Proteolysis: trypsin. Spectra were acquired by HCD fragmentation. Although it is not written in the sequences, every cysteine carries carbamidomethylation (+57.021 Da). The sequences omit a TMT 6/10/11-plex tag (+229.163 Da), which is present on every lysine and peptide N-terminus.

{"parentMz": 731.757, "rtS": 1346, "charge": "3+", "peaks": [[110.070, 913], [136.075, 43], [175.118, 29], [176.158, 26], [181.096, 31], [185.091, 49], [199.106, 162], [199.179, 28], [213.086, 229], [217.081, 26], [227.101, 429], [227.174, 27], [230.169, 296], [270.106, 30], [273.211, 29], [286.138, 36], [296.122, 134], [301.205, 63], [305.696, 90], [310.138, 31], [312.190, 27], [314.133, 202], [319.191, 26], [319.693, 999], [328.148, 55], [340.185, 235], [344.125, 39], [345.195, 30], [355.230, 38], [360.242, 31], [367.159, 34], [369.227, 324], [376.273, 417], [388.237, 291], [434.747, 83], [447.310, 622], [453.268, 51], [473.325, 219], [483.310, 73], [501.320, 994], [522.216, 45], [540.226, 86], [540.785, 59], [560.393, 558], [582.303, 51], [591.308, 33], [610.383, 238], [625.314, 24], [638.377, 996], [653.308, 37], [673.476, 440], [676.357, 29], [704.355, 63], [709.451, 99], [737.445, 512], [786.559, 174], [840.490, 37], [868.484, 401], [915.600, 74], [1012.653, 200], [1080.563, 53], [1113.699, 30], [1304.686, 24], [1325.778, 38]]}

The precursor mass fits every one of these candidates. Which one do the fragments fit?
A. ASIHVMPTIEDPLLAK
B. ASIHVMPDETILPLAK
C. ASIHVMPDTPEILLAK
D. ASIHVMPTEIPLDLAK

C, peptide ASIHVMPDTPEILLAK.

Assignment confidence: 99%
What each peak is: imm H at 110.070; int(TP-H2O) at 181.096; int(PD-CO) at 185.091; int(TP) at 199.106; int(IL-CO) at 199.179; int(PD) at 213.086; int(DT) at 217.081; int(PE) at 227.101; int(IL) at 227.174; intact tag at 230.169; a1 at 273.211; int(PDT-H2O) at 296.122; b1 at 301.205; int(TPE-H2O) at 310.138; int(PDT) at 314.133; b4++ at 319.693; int(TPE) at 328.148; int(PEI) at 340.185; int(MPD) at 344.125; a2 at 360.242; b5++ at 369.227; y1 at 376.273; b2 at 388.237; b6++ at 434.747; y2 at 447.310; int(PEIL) at 453.268; a3 at 473.325; b3-H2O at 483.310; b3 at 501.320; int(PDTPE) at 540.226; b8++ at 540.785; y3 at 560.393; b9-H2O++ at 582.303; b9++ at 591.308; a4 at 610.383; b4 at 638.377; int(PDTPEI) at 653.308; y4 at 673.476; b11++ at 704.355; a5 at 709.451; b5 at 737.445; y5 at 786.559; a6 at 840.490; b6 at 868.484; y6 at 915.600; y7 at 1012.653; b8 at 1080.563; y8 at 1113.699; y10 at 1325.778